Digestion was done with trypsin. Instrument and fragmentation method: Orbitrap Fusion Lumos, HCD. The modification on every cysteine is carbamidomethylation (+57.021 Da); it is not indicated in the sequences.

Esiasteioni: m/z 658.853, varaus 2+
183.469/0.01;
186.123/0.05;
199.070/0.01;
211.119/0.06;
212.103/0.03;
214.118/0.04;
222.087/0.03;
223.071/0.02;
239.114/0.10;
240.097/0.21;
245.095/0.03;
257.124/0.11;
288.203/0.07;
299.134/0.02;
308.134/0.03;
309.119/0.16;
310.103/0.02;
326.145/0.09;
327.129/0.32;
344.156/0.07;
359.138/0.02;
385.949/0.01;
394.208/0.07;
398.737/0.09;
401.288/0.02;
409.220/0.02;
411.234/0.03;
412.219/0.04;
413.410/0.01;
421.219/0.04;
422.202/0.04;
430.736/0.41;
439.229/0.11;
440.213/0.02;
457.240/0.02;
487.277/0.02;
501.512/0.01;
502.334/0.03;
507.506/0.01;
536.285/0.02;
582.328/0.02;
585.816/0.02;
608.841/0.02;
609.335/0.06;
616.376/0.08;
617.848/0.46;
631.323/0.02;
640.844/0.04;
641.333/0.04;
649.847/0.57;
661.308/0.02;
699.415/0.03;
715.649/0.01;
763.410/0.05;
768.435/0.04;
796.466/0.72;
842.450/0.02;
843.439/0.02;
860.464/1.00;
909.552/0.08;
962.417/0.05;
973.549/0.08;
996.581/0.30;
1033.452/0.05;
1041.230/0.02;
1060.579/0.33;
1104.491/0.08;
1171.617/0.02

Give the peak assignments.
{"288.203": "y2+ +IR", "401.288": "y3+ +I", "502.334": "y4+ +T", "616.376": "y5+ +N", "763.410": "y6+ +M(+15.99)", "860.464": "y7+ +P", "430.736": "y7++", "973.549": "y8+ +L", "487.277": "y8++", "1060.579": "y9+ +S", "257.124": "b2+ +QQ", "344.156": "b3+ +S", "457.240": "b4+ +L", "699.415": "y6-CH4SO+", "796.466": "y7-CH4SO+", "842.450": "y7-H2O+", "843.439": "y7-NH3+", "398.737": "y7-CH4SO++", "909.552": "y8-CH4SO+", "996.581": "y9-CH4SO+", "1171.617": "y10-NH3+", "585.816": "y10-H2O++", "239.114": "b2-H2O+", "240.097": "b2-NH3+", "326.145": "b3-H2O+", "327.129": "b3-NH3+", "439.229": "b4-H2O+", "440.213": "b4-NH3+", "536.285": "b5-H2O+", "649.847": "prec-H2O++", "245.095": "int(PM(+15.99))", "359.138": "int(PM(+15.99)N)"}

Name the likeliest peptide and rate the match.
1. QQSLPM(+15.99)NTIIR, probability 0.99

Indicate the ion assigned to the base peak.
Assignment for m/z 860.464: y7+, i.e. the last 7 residues (PMNTIIR), charge 1+.

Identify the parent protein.
Prohibitin-like protein (CTHT_0041710, G0SAB8, Chaetomium thermophilum), residues 81 to 91.

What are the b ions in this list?
b2, b3 and b4.